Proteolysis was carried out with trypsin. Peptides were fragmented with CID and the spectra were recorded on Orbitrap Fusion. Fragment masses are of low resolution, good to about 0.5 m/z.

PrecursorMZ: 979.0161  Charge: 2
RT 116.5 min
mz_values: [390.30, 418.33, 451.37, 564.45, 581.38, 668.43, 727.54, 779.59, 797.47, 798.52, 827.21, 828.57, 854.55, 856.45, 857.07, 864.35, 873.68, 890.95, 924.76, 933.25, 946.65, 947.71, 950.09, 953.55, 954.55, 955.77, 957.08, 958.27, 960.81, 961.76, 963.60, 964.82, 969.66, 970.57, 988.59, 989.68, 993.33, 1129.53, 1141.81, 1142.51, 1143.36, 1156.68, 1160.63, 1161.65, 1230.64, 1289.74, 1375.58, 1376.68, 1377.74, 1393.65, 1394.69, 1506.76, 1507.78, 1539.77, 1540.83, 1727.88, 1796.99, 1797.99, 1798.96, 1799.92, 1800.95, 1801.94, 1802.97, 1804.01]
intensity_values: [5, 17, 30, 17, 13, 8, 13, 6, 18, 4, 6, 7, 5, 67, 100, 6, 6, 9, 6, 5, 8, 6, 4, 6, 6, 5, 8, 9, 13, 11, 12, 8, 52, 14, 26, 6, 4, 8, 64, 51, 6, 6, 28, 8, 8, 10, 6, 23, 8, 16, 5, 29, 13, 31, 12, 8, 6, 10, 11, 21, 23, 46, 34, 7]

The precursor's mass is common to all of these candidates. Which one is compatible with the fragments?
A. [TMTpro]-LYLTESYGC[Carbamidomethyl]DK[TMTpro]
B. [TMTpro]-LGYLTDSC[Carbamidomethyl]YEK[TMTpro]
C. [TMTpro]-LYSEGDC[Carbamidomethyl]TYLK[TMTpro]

[TMTpro]-LYSEGDC[Carbamidomethyl]TYLK[TMTpro], labeled C. b and y ions that find a matching peak: 8 for A, 5 for B and 19 for C.

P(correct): 99%
Matched peaks: 390.30: a1, 418.33: b1, 451.37: y1, 564.45: y2, 581.38: b2, 668.43: b3, 727.54: y3, 779.59: b4-H2O, 797.47: b4, 798.52: b4 iso1, 828.57: y4, 854.55: b5, 988.59: y5, 989.68: y5 iso1, 1129.53: b7, 1160.63: y7, 1161.65: y7 iso1, 1230.64: b8, 1289.74: y8, 1375.58: b9-H2O, 1376.68: y9, 1377.74: y9 iso1, 1393.65: b9, 1394.69: b9 iso1, 1506.76: b10, 1507.78: b10 iso1, 1539.77: y10, 1540.83: y10 iso1